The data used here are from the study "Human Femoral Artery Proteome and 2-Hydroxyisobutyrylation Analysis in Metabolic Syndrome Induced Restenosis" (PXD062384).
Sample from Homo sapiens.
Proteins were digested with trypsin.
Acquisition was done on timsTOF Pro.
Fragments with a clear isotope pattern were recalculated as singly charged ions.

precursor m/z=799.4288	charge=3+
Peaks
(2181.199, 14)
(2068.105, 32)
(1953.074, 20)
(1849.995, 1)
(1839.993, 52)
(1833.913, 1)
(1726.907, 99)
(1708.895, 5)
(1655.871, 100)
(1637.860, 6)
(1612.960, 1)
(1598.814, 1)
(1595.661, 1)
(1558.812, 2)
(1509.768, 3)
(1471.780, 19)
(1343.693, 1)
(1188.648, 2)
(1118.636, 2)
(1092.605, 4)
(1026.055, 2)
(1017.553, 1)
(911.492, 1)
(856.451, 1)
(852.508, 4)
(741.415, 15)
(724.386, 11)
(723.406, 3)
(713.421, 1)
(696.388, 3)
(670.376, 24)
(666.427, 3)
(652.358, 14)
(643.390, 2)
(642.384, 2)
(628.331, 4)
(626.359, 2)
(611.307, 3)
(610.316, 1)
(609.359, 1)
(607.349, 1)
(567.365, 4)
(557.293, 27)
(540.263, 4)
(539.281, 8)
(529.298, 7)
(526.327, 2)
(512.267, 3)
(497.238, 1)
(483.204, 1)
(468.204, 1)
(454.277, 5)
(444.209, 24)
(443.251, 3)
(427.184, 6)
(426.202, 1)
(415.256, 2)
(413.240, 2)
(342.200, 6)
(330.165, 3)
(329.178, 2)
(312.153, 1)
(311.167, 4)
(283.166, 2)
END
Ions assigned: 454.277 -> y4, 567.365 -> y5, 666.427 -> y6, 852.508 -> y7, 1188.648 -> y10, 652.358 -> y11(2+), 1471.780 -> y13, 1558.812 -> y14, 1655.871 -> y15, 1726.907 -> y16, 1839.993 -> y17, 1953.074 -> y18, 2068.105 -> y19, 2181.199 -> y20, 329.178 -> b3, 444.209 -> b4, 557.293 -> b5, 670.376 -> b6, 741.415 -> b7, 1637.860 -> y15-H2O, 1708.895 -> y16-H2O, 911.492 -> y17-H2O(2+), 1026.055 -> y19-NH3(2+), 311.167 -> b3-H2O, 312.153 -> b3-NH3, 426.202 -> b4-H2O, 427.184 -> b4-NH3, 539.281 -> b5-H2O, 540.263 -> b5-NH3, 723.406 -> b7-H2O, 724.386 -> b7-NH3, 529.298 -> a5, 642.384 -> a6, 713.421 -> a7, 330.165 -> TLD internal, 342.200 -> LDL internal, 413.240 -> DLIA internal, 443.251 -> TLDL internal
Candidate: NTLDLIAPSPADAQHWVLGLHK
Confidence: near certain
PTMs: none
Error: -0.1 ppm
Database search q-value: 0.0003
Source protein: 1-phosphatidylinositol 4,5-bisphosphate phosphodiesterase delta-1 (PLCD1, P51178)
Species: Homo sapiens
Neutral mass: 2395.265 Da
Order not fixed by the main ion series: N1-T2, P10-A11, A13-H15, G19-K22